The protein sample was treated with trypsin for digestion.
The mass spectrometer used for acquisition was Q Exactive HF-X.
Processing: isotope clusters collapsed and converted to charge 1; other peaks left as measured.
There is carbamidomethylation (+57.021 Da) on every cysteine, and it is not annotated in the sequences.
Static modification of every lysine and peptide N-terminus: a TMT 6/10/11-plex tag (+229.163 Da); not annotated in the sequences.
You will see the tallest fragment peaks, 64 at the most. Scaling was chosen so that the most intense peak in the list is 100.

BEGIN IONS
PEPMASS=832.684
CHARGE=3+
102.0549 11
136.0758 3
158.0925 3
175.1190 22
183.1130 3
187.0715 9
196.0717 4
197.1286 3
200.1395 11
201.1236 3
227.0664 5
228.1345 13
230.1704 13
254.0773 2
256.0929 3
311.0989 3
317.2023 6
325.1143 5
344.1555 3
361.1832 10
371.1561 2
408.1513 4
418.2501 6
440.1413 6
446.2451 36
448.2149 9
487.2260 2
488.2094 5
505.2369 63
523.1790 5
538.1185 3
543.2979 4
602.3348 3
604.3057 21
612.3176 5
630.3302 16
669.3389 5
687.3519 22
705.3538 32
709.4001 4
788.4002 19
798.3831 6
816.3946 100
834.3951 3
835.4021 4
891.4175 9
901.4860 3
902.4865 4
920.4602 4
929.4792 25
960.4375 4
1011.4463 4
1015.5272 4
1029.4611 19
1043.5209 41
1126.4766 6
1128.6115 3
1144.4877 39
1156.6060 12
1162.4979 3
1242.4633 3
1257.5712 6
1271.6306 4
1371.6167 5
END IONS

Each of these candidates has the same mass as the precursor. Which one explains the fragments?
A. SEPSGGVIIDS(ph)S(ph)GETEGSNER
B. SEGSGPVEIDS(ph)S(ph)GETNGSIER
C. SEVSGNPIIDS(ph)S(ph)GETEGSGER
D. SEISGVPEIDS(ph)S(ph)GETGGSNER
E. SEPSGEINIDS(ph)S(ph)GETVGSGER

Option: E; peptide: SEPSGEINIDS(ph)S(ph)GETVGSGER.

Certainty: secure, 99%
Peak identities: [(102.0549, "imm. E"), (158.0925, "y1-NH3"), (175.1190, "y1"), (183.1130, "TV-H2O internal"), (187.0715, "GE internal"), (200.1395, "IN-CO internal"), (201.1236, "TV internal"), (228.1345, "IN internal"), (230.1704, "intact tag"), (317.2023, "b1"), (344.1555, "y3-NH3"), (361.1832, "y3"), (371.1561, "EPSG internal"), (418.2501, "a2"), (446.2451, "b2"), (448.2149, "y4"), (487.2260, "y5-H2O"), (488.2094, "y5-NH3"), (505.2369, "y5"), (543.2979, "b3"), (602.3348, "a4"), (604.3057, "y6"), (612.3176, "b4-H2O"), (630.3302, "b4"), (669.3389, "b5-H2O"), (687.3519, "b5"), (705.3538, "y7"), (788.4002, "a6"), (798.3831, "b6-H2O"), (816.3946, "b6"), (834.3951, "y8"), (891.4175, "y9"), (901.4860, "a7"), (929.4792, "b7"), (960.4375, "y10-H3PO4"), (1015.5272, "a8"), (1043.5209, "b8"), (1128.6115, "a9"), (1156.6060, "b9"), (1242.4633, "y12-H3PO4"), (1271.6306, "b10")]